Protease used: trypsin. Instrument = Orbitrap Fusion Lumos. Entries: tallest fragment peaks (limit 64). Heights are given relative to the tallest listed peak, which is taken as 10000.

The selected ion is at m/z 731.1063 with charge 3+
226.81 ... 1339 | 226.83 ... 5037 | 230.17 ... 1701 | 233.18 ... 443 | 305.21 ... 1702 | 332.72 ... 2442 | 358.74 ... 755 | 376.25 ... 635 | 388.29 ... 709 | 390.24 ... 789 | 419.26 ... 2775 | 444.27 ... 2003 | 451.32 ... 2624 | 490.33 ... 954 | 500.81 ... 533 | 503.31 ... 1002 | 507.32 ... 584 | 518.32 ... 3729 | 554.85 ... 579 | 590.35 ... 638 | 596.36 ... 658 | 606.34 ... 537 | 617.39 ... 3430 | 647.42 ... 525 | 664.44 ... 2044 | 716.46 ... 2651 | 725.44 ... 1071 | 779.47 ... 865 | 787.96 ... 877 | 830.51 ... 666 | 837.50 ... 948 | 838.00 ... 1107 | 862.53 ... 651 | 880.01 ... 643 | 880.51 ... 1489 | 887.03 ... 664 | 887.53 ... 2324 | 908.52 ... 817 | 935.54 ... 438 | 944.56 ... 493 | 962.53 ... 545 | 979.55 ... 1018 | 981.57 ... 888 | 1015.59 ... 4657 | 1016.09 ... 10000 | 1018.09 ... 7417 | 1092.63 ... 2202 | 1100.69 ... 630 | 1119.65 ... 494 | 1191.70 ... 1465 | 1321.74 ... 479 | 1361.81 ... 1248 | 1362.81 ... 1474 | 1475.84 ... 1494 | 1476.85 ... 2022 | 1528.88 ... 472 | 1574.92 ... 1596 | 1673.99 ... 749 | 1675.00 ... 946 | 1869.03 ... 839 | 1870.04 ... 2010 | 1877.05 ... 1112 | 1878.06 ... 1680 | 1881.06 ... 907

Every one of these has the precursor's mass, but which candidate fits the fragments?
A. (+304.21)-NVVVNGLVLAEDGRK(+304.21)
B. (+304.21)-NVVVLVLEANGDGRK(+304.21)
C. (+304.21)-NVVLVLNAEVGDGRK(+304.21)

Answer: A
Matches (b and y ions) = 23 for A, 15 for B and 13 for C.

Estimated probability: 99%
Interpreted peaks: b2 518.32, b3 617.39, b1 419.26, b4 716.46, y1 451.32, y3 2+ 332.72, b6 887.53, y7 1092.63, y3 664.44, y11 13C 1476.85, cleaved tag 305.21, y12 1574.92, y11 1475.84, y10 13C 1362.81, y8 1191.70, y10 1361.81, y13 2+ 13C 838.00, precursor-NH3 3+ 725.44, y6 979.55, a2 490.33, y13 2+ 837.50, y13 13C 1675.00, y12 2+ 787.96, y4 779.47, y5 908.52, y4 2+ 390.24, y13 1673.99, b5 830.51, y14 2+ 887.03, y8 2+ 596.36, y6-NH3 962.53, y3-NH3 647.42